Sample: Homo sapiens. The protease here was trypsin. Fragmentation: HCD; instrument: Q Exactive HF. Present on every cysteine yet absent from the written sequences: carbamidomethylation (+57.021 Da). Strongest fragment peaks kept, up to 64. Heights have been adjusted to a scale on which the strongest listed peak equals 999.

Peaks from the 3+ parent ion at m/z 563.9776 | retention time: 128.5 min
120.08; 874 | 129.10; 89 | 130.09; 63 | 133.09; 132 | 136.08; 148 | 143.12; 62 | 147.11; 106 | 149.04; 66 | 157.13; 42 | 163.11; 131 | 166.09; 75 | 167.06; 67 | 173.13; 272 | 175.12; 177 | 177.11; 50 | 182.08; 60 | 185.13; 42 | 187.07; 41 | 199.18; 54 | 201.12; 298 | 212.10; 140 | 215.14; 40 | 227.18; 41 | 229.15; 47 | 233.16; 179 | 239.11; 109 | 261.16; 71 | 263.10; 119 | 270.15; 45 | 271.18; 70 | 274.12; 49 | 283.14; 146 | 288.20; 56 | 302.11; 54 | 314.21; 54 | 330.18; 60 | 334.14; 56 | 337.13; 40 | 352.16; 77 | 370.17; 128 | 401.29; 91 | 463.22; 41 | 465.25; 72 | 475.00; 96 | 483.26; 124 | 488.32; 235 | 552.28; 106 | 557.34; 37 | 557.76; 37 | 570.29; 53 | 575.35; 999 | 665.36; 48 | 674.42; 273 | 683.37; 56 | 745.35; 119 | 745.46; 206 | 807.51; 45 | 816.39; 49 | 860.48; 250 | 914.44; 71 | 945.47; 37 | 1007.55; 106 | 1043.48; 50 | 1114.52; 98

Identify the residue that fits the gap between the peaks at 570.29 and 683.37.
gap=113.08; residue=leucine or isoleucine (L/I); residue mass=113.08

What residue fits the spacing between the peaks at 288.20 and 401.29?
Here the gap is 113.09, a match for leucine or isoleucine (L/I) with its residue mass of 113.08.

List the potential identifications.
* ISPNASLFDAVSSLIR, 99%

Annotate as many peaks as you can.
120.08 (imm(F)), 173.13 (a2), 175.12 (y1), 187.07 (int DA), 199.18 (int LI-CO), 201.12 (b2), 212.10 (int PN), 227.18 (int LI), 233.16 (int LF-CO), 261.16 (int LF), 263.10 (int FD), 271.18 (y2-NH3), 283.14 (int PNA), 288.20 (y2), 314.21 (int SLI), 334.14 (int FDA), 370.17 (int SPNA), 401.29 (y3), 463.22 (int SLFD), 465.25 (b5-H2O), 483.26 (b5), 488.32 (y4), 552.28 (b6-H2O), 557.34 (y5-H2O), 570.29 (b6), 575.35 (y5), 665.36 (b7-H2O), 674.42 (y6), 683.37 (b7), 745.46 (y7), 860.48 (y8), 945.47 (b9), 1007.55 (y9)

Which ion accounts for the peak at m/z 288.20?
The ion y2 gives the peak at m/z 288.20; it corresponds to the last 2 residues (IR), charge 1+.

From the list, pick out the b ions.
b2, b5, b6, b7 and b9.